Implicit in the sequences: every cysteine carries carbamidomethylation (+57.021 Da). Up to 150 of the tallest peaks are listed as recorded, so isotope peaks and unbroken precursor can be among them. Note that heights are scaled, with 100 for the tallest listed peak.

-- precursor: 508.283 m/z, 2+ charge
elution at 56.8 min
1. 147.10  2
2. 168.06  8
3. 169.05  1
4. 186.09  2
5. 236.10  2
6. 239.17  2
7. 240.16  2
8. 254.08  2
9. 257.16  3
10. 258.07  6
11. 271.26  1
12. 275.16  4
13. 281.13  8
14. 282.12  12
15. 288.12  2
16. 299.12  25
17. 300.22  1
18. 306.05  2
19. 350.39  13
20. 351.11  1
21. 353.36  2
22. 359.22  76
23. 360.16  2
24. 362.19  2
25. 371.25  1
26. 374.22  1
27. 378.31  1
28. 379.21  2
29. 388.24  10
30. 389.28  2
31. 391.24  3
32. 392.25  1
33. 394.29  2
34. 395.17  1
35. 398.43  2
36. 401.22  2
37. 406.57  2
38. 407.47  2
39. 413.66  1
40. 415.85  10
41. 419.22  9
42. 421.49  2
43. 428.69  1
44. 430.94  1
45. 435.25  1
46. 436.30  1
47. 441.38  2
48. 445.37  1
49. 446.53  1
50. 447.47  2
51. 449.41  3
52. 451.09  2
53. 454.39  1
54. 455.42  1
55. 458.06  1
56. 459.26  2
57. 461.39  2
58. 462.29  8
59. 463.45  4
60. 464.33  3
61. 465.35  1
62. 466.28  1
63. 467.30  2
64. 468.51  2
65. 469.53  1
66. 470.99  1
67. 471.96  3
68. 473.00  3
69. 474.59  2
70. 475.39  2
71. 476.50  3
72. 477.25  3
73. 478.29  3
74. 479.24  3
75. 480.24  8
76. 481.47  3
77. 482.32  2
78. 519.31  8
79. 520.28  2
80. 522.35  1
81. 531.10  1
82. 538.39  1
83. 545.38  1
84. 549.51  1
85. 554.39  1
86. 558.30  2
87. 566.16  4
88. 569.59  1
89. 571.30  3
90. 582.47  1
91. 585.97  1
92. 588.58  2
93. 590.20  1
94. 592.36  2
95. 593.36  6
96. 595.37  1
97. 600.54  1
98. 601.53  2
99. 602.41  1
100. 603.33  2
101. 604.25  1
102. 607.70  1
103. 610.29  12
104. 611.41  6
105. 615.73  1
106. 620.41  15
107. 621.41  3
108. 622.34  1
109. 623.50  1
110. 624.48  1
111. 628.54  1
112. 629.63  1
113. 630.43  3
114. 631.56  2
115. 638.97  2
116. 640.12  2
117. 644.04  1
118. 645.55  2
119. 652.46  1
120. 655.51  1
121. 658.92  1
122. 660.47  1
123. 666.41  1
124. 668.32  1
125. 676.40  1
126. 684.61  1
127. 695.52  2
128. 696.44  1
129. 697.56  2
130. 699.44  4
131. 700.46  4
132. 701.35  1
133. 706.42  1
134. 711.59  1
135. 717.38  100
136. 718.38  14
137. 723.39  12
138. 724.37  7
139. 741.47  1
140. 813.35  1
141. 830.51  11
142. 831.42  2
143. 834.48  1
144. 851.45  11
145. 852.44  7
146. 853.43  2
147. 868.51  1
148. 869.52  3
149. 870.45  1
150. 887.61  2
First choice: QGLPTMLQK (very strong)
Formula: C44H78N12O13S; Theoretical neutral mass: 1014.5532 Da; Matched intensity: 62%; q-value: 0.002; Protein match: PB1 domain-containing protein (mhp683, Q5ZZM4)
Assigned peaks: [(168.06, "b(2)-H2O"), (186.09, "b(2)"), (257.16, "y(2)-H2O"), (275.16, "y(2)"), (281.13, "b(3)-H2O"), (282.12, "b(3)-NH3"), (299.12, "b(3)"), (350.39, "y(6)-H2O^2"), (359.22, "y(6)^2"), (388.24, "y(3)"), (389.28, "y(3) iso1"), (415.85, "y(7)^2"), (479.24, "b(5)-H2O"), (480.24, "b(5)-NH3"), (519.31, "y(4)"), (520.28, "y(4) iso1"), (610.29, "b(6)-H2O"), (620.41, "y(5)"), (621.41, "y(5) iso1"), (699.44, "y(6)-H2O"), (700.46, "y(6)-NH3"), (701.35, "y(6)-NH3 iso1"), (717.38, "y(6)"), (718.38, "y(6) iso1"), (723.39, "b(7)-H2O"), (830.51, "y(7)"), (831.42, "y(7) iso1"), (851.45, "b(8)-H2O")]

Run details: Species listed for the study: Mesomycoplasma hyopneumoniae 232 and Mycoplasma feriruminatoris. Recorded for this sample: strain: 232; material: cells; medium: Hayflick medium without glucose with 0.5% sodium pyruvate; time: 48 h growth. Digestion of the proteins employed trypsin. The spectra come from LTQ Orbitrap Velos, and fragmentation was by CID. Fragment tolerance: 0.5 m/z.